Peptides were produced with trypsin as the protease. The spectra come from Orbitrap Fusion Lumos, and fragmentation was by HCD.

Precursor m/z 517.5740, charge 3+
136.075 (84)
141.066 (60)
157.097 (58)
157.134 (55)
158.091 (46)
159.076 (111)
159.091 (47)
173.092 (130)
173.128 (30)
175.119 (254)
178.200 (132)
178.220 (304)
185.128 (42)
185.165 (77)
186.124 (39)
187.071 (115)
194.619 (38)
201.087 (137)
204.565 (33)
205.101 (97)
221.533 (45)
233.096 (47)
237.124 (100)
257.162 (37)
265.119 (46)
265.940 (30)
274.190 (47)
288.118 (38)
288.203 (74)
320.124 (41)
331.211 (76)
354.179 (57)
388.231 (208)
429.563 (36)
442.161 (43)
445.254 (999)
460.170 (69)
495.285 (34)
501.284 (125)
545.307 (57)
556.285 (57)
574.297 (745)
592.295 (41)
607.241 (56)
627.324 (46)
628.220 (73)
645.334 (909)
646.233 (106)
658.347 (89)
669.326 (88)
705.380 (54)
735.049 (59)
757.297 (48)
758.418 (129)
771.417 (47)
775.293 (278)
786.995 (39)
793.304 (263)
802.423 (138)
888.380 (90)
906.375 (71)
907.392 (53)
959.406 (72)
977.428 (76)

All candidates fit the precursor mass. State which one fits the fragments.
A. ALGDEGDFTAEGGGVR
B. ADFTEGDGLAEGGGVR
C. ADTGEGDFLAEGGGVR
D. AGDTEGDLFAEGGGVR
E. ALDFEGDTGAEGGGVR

ADTGEGDFLAEGGGVR, labeled C.

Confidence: near certain, 99%
Peak annotations: {"y1": 175.12, "y2": 274.19, "y3": 331.21, "y4": 388.23, "y4(2+)": 194.62, "y5": 445.25, "y6": 574.30, "y7": 645.33, "y8": 758.42, "b2": 187.07, "b3": 288.12, "b7": 646.23, "b8": 793.30, "b9": 906.38, "b10": 977.43, "y1-NH3": 158.09, "y2-NH3": 257.16, "y6-H2O": 556.29, "y7-H2O": 627.32, "b7-H2O": 628.22, "b8-H2O": 775.29, "b9-H2O": 888.38, "b10-H2O": 959.41, "a2": 159.08, "internal GV": 157.10, "internal LA-CO": 157.13, "internal AE-CO": 173.09, "internal LA": 185.13, "internal AE": 201.09, "internal GDF": 320.12}